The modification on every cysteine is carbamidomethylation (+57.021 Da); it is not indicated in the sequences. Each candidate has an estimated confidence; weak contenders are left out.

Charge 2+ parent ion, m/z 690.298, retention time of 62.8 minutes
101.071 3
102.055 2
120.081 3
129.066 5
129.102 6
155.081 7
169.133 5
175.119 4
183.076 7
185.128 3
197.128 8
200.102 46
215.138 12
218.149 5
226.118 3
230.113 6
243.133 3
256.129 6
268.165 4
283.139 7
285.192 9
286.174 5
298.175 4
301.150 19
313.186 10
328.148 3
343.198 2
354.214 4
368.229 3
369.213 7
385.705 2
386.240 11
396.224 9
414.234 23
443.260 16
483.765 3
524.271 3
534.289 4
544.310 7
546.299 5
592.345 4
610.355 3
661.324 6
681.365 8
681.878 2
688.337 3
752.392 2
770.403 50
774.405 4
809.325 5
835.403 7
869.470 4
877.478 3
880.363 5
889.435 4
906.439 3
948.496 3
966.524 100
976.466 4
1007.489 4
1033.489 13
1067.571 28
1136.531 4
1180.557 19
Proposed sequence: GDVDLAAANDCMK - 0.60
What each peak is:
y(7): 809.325
y(8) +A: 880.363
y(1)-18: 129.102
Further peaks fit a co-eluting peptide: GAALTPVPETPQKA (2+, m/z 690.38): b(2) 129.066, b(3) 200.102, y(2) 218.149, b(4) 313.186, b(5) 414.234, y(4) 443.260, y(5) 544.310, b(7) 610.355, y(7) 770.403, y(8) 869.470, y(9) 966.524, y(10) 1067.571

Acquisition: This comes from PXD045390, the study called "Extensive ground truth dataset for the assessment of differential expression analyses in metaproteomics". Proteins were proteolysed with trypsin. Note that the data were acquired on Orbitrap Exploris 480 with HCD fragmentation.